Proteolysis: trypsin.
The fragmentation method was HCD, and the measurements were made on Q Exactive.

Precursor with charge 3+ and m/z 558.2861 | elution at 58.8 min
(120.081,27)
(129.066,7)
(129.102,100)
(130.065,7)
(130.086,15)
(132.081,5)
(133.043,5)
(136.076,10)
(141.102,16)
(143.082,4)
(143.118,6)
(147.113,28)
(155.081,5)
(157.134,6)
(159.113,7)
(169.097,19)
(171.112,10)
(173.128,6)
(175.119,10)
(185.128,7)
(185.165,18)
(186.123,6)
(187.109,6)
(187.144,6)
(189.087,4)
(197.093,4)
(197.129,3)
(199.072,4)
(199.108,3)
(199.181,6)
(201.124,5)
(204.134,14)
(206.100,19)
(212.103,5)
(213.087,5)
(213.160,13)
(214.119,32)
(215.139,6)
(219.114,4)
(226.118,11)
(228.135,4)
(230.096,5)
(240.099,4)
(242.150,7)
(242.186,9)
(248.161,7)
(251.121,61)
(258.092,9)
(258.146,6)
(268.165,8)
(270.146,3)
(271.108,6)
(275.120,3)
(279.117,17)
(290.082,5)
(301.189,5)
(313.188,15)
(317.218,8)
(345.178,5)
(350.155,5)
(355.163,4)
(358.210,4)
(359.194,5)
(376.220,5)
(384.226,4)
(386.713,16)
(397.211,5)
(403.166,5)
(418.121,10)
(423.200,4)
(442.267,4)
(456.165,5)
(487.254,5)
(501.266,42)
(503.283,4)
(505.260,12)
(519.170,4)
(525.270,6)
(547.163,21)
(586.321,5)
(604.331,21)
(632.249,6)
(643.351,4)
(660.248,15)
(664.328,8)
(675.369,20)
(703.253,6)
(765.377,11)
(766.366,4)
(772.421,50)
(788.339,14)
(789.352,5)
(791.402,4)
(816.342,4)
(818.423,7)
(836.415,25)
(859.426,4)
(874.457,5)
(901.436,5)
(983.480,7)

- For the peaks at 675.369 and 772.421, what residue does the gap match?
  The gap comes to 97.052. The residue that fits is proline (P), residue mass 97.053.

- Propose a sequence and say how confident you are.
  LKPC[+57.0215]C[+57.0215]ELPAVEQTK, very high, 99%

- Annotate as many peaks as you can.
  y1-H2O	129.102
y1-NH3	130.086
immonium C(cam)	133.043
y1	147.113
b2	242.186
y2	248.161
internal PAV	268.165
y3-H2O	358.210
y3-NH3	359.194
y3	376.220
y7++	386.713
internal PAVE	397.211
internal C[+57.0215]EL	403.166
internal PC[+57.0215]C[+57.0215]	418.121
y4-H2O	487.254
y4	505.260
internal PAVEQ	525.270
internal PC[+57.0215]C[+57.0215]E	547.163
y5-H2O	586.321
y5	604.331
internal PC[+57.0215]C[+57.0215]EL	660.248
y6	675.369
y7	772.421
b6	788.339
b7	901.436